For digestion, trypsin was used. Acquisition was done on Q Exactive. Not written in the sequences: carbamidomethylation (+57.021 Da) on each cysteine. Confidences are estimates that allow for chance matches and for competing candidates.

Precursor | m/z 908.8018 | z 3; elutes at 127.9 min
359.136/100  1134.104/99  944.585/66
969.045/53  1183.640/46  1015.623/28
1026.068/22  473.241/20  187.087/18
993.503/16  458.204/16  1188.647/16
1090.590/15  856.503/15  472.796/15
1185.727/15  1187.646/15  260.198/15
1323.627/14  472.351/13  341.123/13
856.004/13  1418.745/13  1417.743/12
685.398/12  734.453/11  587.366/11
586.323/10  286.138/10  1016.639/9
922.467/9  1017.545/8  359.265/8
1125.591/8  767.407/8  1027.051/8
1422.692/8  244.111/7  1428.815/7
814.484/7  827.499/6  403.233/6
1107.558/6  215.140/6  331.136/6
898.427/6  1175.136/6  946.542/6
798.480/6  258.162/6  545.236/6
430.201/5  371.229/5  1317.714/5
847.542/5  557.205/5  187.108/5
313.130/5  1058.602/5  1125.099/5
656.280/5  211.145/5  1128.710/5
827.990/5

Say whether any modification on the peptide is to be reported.
Nope.

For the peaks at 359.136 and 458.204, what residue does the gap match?
A residue mass of 99.068, that of valine (V), matches the observed gap of 99.068.

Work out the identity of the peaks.
  260.198 y2 +LK
  359.265 y3 +V
  472.351 y4 +L
  734.453 y6 +FD
  944.585 y8 +PL
  472.796 y8++
  1015.623 y9 +A
  1128.710 y10 +L
  1185.727 y11 +G
  1428.815 y13 +DQ
  856.004 y16++ +GPK
  969.045 y18++ +PE
  1026.068 y19++ +N
  1090.590 y20++ +E
  1134.104 y21++ +S
  1183.640 y22++ +V
  359.136 b3 +DGW
  458.204 b4 +V
  545.236 b5 +S
  1017.545 y19-NH3++
  1125.099 y21-H2O++
  1125.591 y21-NH3++
  1175.136 y22-NH3++
  341.123 b3-H2O
  187.108 int(VS)
  211.145 int(PL)
  244.111 int(GW)
  473.241 int(PLFD)
  586.323 int(PLFDL)
  685.398 int(PLFDLV)
  856.503 y16++ M+1

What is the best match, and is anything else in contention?
DGWVSENPEGPKDQGLAPLFDLVLK
ID confidence: 99%
Looks chimeric with: IDGITEEIMNIALGQAK [z=2] - y4 403.233, y8 814.484, y10 1058.602, y11 1187.646, y13 1417.743